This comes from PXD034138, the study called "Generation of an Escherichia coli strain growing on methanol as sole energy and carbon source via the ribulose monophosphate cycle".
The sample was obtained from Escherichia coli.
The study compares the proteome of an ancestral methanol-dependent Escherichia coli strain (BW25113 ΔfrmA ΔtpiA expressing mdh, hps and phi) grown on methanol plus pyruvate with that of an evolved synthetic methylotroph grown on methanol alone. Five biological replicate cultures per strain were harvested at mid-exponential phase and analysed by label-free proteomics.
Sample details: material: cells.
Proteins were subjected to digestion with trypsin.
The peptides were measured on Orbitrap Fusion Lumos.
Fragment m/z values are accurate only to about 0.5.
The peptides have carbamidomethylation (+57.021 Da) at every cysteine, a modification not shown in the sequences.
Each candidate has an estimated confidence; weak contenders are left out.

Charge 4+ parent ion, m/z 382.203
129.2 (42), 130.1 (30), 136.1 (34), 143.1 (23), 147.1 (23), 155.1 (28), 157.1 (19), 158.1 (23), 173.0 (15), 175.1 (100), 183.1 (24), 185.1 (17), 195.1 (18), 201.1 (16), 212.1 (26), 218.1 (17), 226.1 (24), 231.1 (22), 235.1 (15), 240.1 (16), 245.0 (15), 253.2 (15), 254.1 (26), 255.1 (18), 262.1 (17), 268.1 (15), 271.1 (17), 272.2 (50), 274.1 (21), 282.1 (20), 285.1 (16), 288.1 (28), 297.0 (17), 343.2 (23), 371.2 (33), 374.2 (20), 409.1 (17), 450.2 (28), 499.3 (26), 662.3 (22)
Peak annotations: y1 +R at 175.1, y2 +L at 288.1, y8^2+ at 450.2, b2 +LA at 185.1, b5 +QAD at 499.3, y1-NH3 at 158.1, a3 at 285.1
Rank 1: LAQADKHTNAGMLR (confidence 0.99)
Modifications: none; Molecular formula: C63H108N22O20S; Share of listed intensity explained: 24%; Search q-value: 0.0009; Source protein: Ras-like GTPase YcjX (ycjX, P76046); Protein positions: 244-257; Measured neutral mass: 1524.783 Da; Residues the ladder does not order: L1-A2, Q3-D5, H7-M12